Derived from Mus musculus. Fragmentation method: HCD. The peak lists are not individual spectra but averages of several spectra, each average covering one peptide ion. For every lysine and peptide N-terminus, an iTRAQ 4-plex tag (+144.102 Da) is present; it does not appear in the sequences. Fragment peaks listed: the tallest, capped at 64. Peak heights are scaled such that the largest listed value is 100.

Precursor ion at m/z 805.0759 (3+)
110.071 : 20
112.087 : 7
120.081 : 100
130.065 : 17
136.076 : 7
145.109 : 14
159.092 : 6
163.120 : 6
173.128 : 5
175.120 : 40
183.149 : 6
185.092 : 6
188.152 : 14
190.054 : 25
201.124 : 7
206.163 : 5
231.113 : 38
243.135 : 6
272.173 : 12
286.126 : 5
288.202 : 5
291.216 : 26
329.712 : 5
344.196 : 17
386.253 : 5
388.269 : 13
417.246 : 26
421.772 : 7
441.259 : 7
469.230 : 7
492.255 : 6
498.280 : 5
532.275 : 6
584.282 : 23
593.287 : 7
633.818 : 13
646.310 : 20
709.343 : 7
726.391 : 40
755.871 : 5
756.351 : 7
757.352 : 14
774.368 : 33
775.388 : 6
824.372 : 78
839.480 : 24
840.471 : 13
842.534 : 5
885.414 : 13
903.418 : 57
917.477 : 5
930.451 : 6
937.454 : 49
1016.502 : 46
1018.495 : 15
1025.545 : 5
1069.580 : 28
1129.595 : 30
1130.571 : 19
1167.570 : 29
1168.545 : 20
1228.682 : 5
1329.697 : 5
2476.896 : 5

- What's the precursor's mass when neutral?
  2412.206 Da; that is (m/z − 1.00728) times 3.

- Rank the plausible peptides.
    VQS[Phospho]GLDLFTVLLEQNDLER: 0.99

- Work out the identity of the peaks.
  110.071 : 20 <?>
112.087 : 7 <R-NH3 immonium>
120.081 : 100 <F immonium>
130.065 : 17 <?>
136.076 : 7 <?>
145.109 : 14 <whole tag>
159.092 : 6 <?>
163.120 : 6 <?>
173.128 : 5 <internal TV-CO>
175.120 : 40 <y1+>
183.149 : 6 <?>
185.092 : 6 <?>
188.152 : 14 <?>
190.054 : 25 <?>
201.124 : 7 <internal TV>
206.163 : 5 <?>
231.113 : 38 <?>
243.135 : 6 <internal LE>
272.173 : 12 <?>
286.126 : 5 <?>
288.202 : 5 <?>
291.216 : 26 <?>
329.712 : 5 <?>
344.196 : 17 <?>
386.253 : 5 <?>
388.269 : 13 <?>
417.246 : 26 <y3+>
421.772 : 7 <?>
441.259 : 7 <b3-H3PO4+>
469.230 : 7 <?>
492.255 : 6 <?>
498.280 : 5 <b4-H3PO4+>
532.275 : 6 <y4+>
584.282 : 23 <?>
593.287 : 7 <?>
633.818 : 13 <?>
646.310 : 20 <y5+>
709.343 : 7 <b5+>
726.391 : 40 <b6-H3PO4+>
755.871 : 5 <?>
756.351 : 7 <y6-H2O+>
757.352 : 14 <y6-NH3+>
774.368 : 33 <y6+>
775.388 : 6 <?>
824.372 : 78 <b6+>
839.480 : 24 <b7-H3PO4+>
840.471 : 13 <b7-H3PO4+ M+1>
842.534 : 5 <?>
885.414 : 13 <y7-H2O+>
903.418 : 57 <y7+>
917.477 : 5 <?>
930.451 : 6 <?>
937.454 : 49 <b7+>
1016.502 : 46 <y8+>
1018.495 : 15 <?>
1025.545 : 5 <?>
1069.580 : 28 <?>
1129.595 : 30 <y9+>
1130.571 : 19 <?>
1167.570 : 29 <b9-H2O+>
1168.545 : 20 <b9-NH3+>
1228.682 : 5 <?>
1329.697 : 5 <y11+>
2476.896 : 5 <?>

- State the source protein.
  FAS-associated death domain protein (Fadd, Q61160), residues 39 to 57.

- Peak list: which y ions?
  y1, y3, y4, y5, y6, y7, y8, y9 and y11.

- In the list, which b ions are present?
  b5, b6 and b7.